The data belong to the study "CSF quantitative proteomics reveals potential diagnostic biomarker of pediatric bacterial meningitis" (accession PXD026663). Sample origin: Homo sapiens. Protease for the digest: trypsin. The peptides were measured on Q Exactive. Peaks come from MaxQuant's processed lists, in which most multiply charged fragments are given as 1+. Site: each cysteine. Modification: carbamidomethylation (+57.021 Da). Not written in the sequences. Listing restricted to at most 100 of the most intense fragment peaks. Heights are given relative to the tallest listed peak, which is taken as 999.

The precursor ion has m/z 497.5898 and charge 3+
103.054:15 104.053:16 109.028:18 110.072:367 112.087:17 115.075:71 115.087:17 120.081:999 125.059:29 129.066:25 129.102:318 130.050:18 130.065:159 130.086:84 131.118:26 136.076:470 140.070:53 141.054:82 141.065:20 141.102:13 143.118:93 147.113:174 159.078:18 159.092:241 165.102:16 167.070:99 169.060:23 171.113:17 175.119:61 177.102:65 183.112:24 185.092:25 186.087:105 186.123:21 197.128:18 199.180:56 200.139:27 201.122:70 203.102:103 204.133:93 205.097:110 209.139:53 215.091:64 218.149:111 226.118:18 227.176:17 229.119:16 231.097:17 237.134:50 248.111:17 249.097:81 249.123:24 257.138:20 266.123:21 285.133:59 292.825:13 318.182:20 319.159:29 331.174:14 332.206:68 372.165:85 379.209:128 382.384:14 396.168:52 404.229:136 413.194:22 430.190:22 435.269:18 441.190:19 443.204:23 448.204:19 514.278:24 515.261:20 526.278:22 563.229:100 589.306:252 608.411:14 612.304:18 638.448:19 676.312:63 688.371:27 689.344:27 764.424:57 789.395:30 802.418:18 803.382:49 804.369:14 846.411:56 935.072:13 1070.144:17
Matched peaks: 147.113: y1 +K; 218.149: y2 +A; 404.229: y3 +W; 589.306: y5 +GQ; 688.371: y6 +V; 802.418: y7 +N; 379.209: b3 +IQH; 526.278: b4 +F; 689.344: b5 +Y; 803.382: b6 +N; 129.102: y1-H2O; 130.086: y1-NH3; 200.139: y2-H2O; 201.122: y2-NH3; 514.278: y4-H2O; 515.261: y4-NH3; 186.087: int. GQ; 257.138: int. HF-CO; 266.123: int. QH; 285.133: int. HF; 372.165: int. GQW; 413.194: int. QHF; 443.204: int. GQWA; 110.072: imm. H; 120.081: imm. F; 136.076: imm. Y; 159.092: imm. W
Sequence: IQHFYNVGQWAK
Reliability: 0.99
Mods: none
Precursor mass error: +0.6 ppm
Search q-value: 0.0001
Protein match: DOMON domain-containing protein FRRS1L (FRRS1L, Q9P0K9)
Measured neutral mass: 1489.748 Da